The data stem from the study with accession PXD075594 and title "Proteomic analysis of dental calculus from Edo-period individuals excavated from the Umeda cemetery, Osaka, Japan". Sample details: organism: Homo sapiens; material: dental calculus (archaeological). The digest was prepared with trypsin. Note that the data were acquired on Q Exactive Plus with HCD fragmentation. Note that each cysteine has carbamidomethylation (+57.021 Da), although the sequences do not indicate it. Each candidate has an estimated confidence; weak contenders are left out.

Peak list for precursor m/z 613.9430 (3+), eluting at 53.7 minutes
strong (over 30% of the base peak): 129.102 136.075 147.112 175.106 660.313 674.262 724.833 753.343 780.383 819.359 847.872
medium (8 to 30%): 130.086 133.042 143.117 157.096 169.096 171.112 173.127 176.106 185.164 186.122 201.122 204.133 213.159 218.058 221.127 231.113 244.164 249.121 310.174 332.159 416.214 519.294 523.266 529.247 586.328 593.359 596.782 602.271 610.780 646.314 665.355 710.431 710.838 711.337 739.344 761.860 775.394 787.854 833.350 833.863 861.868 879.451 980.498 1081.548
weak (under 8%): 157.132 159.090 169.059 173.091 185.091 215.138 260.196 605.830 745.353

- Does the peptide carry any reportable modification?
  Yes. On the peptide: deamidation on Q11.

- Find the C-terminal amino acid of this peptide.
  Valine, V.

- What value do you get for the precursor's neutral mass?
  Using (m/z − 1.00728) × 3, the mass is 1838.807 Da.

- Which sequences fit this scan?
  CQNRDVRQYVQ(+0.98)GCGV (very strong)

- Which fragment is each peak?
  a1 = 133.042; immonium Y = 136.075; y2-H2O = 157.096; y2 = 175.106; b8++ = 529.247; b9-NH3++ = 602.271; b9++ = 610.780; b10++ = 660.313; b5 = 674.262; b11++ = 724.833; b12++ = 753.343; b13++ = 833.350; b14++ = 861.868

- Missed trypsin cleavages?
  The chain stayed uncut after R4 and R7, which makes 2.

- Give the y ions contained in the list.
  y2.

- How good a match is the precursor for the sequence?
  Error in ppm: -4.4 (calculated m/z 613.9457).

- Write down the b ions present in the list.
  b5, b8, b9, b10, b11, b12, b13 and b14.